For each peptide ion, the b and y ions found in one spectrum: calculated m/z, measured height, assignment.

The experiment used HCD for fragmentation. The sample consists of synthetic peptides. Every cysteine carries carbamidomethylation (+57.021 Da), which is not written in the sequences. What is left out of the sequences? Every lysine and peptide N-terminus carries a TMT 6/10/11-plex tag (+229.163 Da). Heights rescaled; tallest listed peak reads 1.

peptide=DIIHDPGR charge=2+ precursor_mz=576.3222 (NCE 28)
175.119  0.040 "y1+"
329.193  1.000 "y3+"
345.197  0.030 "b1+"
458.281  0.030 "b2+"
571.365  0.050 "b3+"
708.424  0.020 "b4+"
807.447  0.010 "y7+"
823.451  0.730 "b5+"

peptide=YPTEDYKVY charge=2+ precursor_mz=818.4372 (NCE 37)
393.234  1.000 "b1+"
490.286  0.050 "b2+"
591.334  0.060 "b3+"
638.407  0.260 "y3+"
678.366  0.250 "b7++"
720.377  0.090 "b4+"
727.900  0.050 "b8++"
801.471  0.570 "y4+"
835.404  0.530 "b5+"
916.498  0.130 "y5+"
998.467  0.120 "b6+"
1045.540  0.130 "y6+"
1146.588  0.120 "y7+"
1243.641  0.790 "y8+"

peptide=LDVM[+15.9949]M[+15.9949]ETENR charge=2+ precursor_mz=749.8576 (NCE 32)
175.119  0.330 "y1+"
289.162  0.820 "y2+"
343.254  0.370 "b1+"
418.204  0.090 "y3+"
458.281  1.000 "b2+"
519.252  0.400 "y4+"
557.350  0.300 "b3+"
648.295  0.100 "y5+"
704.385  0.200 "b4+"
795.330  0.040 "y6+"
851.420  0.020 "b5+"
942.366  0.040 "y7+"
980.463  0.070 "b6+"
1041.434  0.110 "y8+"
1081.511  0.060 "b7+"
1156.461  0.050 "y9+"
1210.553  0.070 "b8+"
1324.596  0.050 "b9+"

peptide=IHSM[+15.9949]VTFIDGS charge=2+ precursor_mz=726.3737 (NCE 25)
163.071  0.021 "y2+"
278.098  0.062 "y3+"
343.254  0.021 "b1+"
391.182  0.104 "y4+"
407.228  0.208 "b5++"
457.752  0.531 "b6++"
480.313  0.073 "b2+"
531.286  0.938 "b7++"
538.251  0.073 "y5+"
567.345  0.021 "b3+"
587.828  0.438 "b8++"
639.298  0.052 "y6+"
645.342  1.000 "b9++"
673.852  0.302 "b10++"
714.381  0.073 "b4+"
813.449  0.177 "b5+"
914.497  0.167 "b6+"
1061.565  0.167 "b7+"
1174.649  0.052 "b8+"
1289.676  0.010 "b9+"

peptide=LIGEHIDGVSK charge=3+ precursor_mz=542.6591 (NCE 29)
376.276  0.060 "y1+"
390.234  1.000 "b5++"
424.258  0.020 "y6++"
446.776  0.240 "b6++"
456.338  0.010 "b2+"
463.308  0.420 "y2+"
492.787  0.050 "y7++"
504.290  0.490 "b7++"
513.360  0.010 "b3+"
532.801  0.370 "b8++"
562.376  0.080 "y3+"
582.335  0.160 "b9++"
619.398  0.320 "y4+"
625.851  0.030 "b10++"
642.402  0.290 "b4+"
734.425  0.620 "y5+"
779.461  0.160 "b5+"
847.509  0.090 "y6+"

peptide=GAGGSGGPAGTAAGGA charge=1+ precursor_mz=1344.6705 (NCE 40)
287.192  0.560 "b1+"
358.229  0.480 "b2+"
415.250  0.340 "b3+"
472.272  0.440 "b4+"
559.304  0.470 "b5+"
616.325  0.590 "b6+"
672.331  0.040 "y9+"
673.347  1.000 "b7+"
770.399  0.120 "b8+"
841.437  0.280 "b9+"
898.458  0.390 "b10+"
999.506  0.170 "b11+"
1070.543  0.080 "b12+"

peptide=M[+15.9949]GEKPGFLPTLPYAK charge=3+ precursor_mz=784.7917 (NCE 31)
354.218  0.121 "y4++"
376.276  0.172 "y1+"
410.760  0.034 "y5++"
447.313  0.103 "y2+"
460.767  0.086 "b4++"
509.810  0.086 "y7++"
537.805  0.034 "b6++"
563.270  0.017 "b3+"
566.352  0.017 "y8++"
610.376  0.086 "y3+"
611.339  0.224 "b7++"
667.881  0.552 "b8++"
668.397  0.345 "y10++"
707.429  1.000 "y4+"
716.407  0.017 "b9++"
766.931  0.190 "b10++"
820.513  0.086 "y5+"
823.473  0.241 "b11++"
895.553  0.052 "y12++"
920.528  0.052 "b4+"
921.561  0.086 "y6+"
988.585  0.052 "y14++"
1018.613  0.535 "y7+"
1131.698  0.052 "y8+"
1221.670  0.034 "b7+"
1334.754  0.086 "b8+"
1335.787  0.052 "y10+"
1432.840  0.034 "y11+"
1645.939  0.017 "b11+"

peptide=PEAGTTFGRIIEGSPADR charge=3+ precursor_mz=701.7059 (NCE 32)
175.119  1.000 "y1+"
290.146  0.020 "y2+"
456.266  0.150 "b2+"
458.236  0.100 "y4+"
527.303  0.060 "b3+"
573.809  0.280 "b9++"
602.289  0.240 "y6+"
659.349  0.060 "y12++"
685.372  0.090 "b5+"
686.893  0.130 "b11++"
731.332  0.170 "y7+"
751.414  0.230 "b12++"
779.925  0.090 "b13++"
786.419  0.100 "b6+"
788.908  0.070 "y15++"
823.441  0.230 "b14++"
824.426  0.260 "y16++"
844.416  0.110 "y8+"
871.967  0.030 "b15++"
888.947  0.040 "y17++"
907.486  0.070 "b16++"
957.500  0.120 "y9+"
964.999  0.660 "b17++"

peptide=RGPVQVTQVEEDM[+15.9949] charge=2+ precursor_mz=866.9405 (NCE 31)
166.053  0.270 "y1+"
281.080  0.350 "y2+"
386.271  0.130 "b1+"
410.123  0.060 "y3+"
433.774  0.050 "b6++"
443.293  0.040 "b2+"
484.298  0.110 "b7++"
539.165  0.050 "y4+"
548.327  0.510 "b8++"
597.861  0.340 "b9++"
638.234  0.050 "y5+"
639.414  0.110 "b4+"
662.383  0.590 "b10++"
726.904  0.410 "b11++"
766.292  0.010 "y6+"
767.473  0.100 "b5+"
784.418  1.000 "b12++"
866.541  0.130 "b6+"
967.589  0.090 "b7+"
1095.647  0.100 "b8+"
1194.716  0.070 "b9+"
1323.758  0.060 "b10+"
1452.801  0.020 "b11+"
1567.828  0.010 "b12+"

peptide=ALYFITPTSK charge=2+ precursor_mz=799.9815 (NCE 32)
301.207  0.420 "b1+"
376.276  0.140 "y1+"
414.291  0.540 "b2+"
463.308  0.130 "y2+"
564.355  0.040 "y3+"
577.355  0.570 "b3+"
661.408  1.000 "y4+"
724.423  0.580 "b4+"
762.456  0.640 "y5+"
837.507  0.440 "b5+"
875.540  0.310 "y6+"
938.555  0.400 "b6+"
1022.608  0.320 "y7+"
1136.655  0.020 "b8+"
1185.672  0.230 "y8+"
1223.687  0.020 "b9+"
1298.756  0.120 "y9+"